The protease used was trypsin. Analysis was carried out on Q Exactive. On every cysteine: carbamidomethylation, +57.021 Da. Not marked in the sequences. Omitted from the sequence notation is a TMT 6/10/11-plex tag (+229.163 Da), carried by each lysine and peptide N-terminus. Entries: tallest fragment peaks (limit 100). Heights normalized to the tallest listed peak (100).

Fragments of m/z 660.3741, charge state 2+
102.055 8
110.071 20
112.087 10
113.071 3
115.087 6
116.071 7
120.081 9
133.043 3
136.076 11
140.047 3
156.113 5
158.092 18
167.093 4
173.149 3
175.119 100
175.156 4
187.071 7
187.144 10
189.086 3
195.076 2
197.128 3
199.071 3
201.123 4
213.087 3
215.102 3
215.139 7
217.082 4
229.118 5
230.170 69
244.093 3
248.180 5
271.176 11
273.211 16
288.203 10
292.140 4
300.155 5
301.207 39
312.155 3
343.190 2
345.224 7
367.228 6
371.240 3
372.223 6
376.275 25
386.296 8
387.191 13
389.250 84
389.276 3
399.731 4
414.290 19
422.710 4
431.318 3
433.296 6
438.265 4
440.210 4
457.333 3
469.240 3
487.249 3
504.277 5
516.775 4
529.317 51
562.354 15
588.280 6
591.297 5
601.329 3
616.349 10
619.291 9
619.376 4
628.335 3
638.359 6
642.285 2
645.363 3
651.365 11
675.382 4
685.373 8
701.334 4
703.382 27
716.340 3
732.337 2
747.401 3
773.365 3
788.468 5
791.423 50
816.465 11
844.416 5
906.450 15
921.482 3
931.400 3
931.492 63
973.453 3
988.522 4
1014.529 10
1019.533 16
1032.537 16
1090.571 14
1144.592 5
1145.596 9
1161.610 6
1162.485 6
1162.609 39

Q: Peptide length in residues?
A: The peptide has 10 residues.

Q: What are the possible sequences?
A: AIDSSLDTLR (99%)

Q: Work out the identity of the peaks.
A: 112.087: imm. R-NH3; 158.092: y1-NH3; 175.119: y1; 187.144: internal TL-CO; 189.086: internal DT-CO; 197.128: internal TL-H2O; 199.071: internal DT-H2O; 201.123: internal SL; 215.139: internal TL; 217.082: internal DT; 229.118: internal ID; 230.170: tag ion; 271.176: y2-NH3; 273.211: a1; 288.203: y2; 301.207: b1; 371.240: y3-H2O; 372.223: y3-NH3; 386.296: a2; 389.250: y3; 414.290: b2; 487.249: y4-NH3; 504.277: y4; 529.317: b3; 616.349: b4; 651.365: precursor-H2O^2+; 675.382: a5; 685.373: b5-H2O; 703.382: b5; 788.468: a6; 791.423: y7; 816.465: b6; 906.450: y8; 931.492: b7; 1014.529: b8-H2O; 1019.533: y9; 1032.537: b8

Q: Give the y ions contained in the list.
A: y1, y2, y3, y4, y7, y8 and y9.